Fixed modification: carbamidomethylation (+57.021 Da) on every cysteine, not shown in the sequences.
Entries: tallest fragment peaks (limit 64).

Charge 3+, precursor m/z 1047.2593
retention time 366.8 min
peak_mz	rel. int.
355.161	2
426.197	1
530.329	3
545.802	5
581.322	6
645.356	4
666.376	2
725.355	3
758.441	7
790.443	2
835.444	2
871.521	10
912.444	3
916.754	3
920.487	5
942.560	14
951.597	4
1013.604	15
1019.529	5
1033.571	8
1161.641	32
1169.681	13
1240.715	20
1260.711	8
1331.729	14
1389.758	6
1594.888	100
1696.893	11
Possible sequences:
1. AAALQTVHQLGAVALTPEQAK[+27.9949]AALLDEILR - 0.90
Precursor mass error: +5.1 ppm | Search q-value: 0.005 | Organism: Toxoplasma gondii | Neutral mass: 3138.756 Da | Order not shown by the fragments: A1-Q9, L15-T16, P17-Q19, E27-R30
Fragment assignments: 355.161 -> int PEQ, 426.197 -> int PEQA, 530.329 -> y4, 545.802 -> b11^2+, 581.322 -> b12^2+, 645.356 -> y5, 666.376 -> b14^2+, 758.441 -> y6, 871.521 -> y7, 920.487 -> b9, 942.560 -> y8, 1013.604 -> y9, 1033.571 -> b10, 1161.641 -> b12, 1169.681 -> y10, 1240.715 -> y11, 1260.711 -> b13, 1331.729 -> b14, 1594.888 -> y14

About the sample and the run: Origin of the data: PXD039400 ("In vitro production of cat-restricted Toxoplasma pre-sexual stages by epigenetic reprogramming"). The study covers Homo sapiens and Toxoplasma gondii RH. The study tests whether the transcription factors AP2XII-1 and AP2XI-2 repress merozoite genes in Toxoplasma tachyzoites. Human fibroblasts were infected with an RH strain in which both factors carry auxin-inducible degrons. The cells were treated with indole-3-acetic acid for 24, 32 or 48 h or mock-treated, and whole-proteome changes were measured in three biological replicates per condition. Sample details: strain: RH AP2XII-1 mAID / AP2XI-2 mAID; material: infected human foreskin fibroblast cells; genotype: AP2XII-1 and AP2XI-2 conditional double knockdown (auxin-inducible degron); treatment: indole-3-acetic acid (AP2 depletion); time: 48 h; medium: DMEM with 10% fetal bovine serum. For digestion, trypsin was used. The instrument used was Q Exactive HF.